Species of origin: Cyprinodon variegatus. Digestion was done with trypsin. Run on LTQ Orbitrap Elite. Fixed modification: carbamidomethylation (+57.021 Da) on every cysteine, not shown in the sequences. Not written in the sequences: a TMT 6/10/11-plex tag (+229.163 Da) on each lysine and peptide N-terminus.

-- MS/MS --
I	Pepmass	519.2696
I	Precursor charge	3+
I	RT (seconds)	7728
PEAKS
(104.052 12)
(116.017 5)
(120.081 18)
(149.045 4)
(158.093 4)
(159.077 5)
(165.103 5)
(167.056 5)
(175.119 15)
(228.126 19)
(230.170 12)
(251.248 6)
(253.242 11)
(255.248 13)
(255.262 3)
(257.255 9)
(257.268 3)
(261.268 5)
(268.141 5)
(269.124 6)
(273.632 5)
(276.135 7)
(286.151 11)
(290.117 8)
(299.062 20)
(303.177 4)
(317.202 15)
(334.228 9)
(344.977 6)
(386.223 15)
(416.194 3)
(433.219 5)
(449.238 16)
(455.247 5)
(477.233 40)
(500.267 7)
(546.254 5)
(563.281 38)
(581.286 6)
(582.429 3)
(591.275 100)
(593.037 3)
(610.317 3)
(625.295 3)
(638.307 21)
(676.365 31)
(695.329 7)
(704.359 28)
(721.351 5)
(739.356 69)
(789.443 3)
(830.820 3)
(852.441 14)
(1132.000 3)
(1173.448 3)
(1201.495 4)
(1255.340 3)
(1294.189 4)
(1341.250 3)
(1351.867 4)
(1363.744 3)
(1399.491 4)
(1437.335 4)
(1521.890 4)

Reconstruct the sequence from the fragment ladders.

Precursor (3+) at m/z 519.2696: neutral mass 1554.787 Da.

The y series goes from the C-terminus, and its starting value is water plus a proton (19.018):
y1 175.119: +156.101 = R
y2 303.177: +128.058 = Q
y4 581.286: +278.109 = possibly D + Y, or F + M
y5 638.307: +57.021 = G
y6 739.356: +101.049 = T
y7 852.441: +113.085 = L/I
Remaining mass between the last y ion and MH+: 703.35 = residues not identified by this step

From a start of one proton (1.007), the b ions read from the N-terminal end:
b1 317.202: +316.195 = S with the terminal +229.16
b2 477.233: +160.031 = C(+57.02)
b3 591.275: +114.042 = N
b4 704.359: +113.084 = L/I

These steps get as far as SCNLLTG[gap 278.109]QR, leaving the gaps open. I and L are not distinguished.

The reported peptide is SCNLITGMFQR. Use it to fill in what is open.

MF weighs 278.109, for the gap of 278.109.
Whole peptide: calculated 1554.785 Da, measured 1554.787.

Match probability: 0.99
Peak labels:
104.052,imm M
120.081,imm F
158.093,y1-NH3+
159.077,int TG
175.119,y1+
230.170,intact tag
276.135,int FQ
286.151,y2-NH3+
290.117,int TGM
303.177,y2+
317.202,b1+
433.219,y3-NH3+
449.238,a2+
477.233,b2+
563.281,a3+
581.286,y4+
591.275,b3+
638.307,y5+
676.365,a4+
704.359,b4+
721.351,y6-H2O+
739.356,y6+
852.441,y7+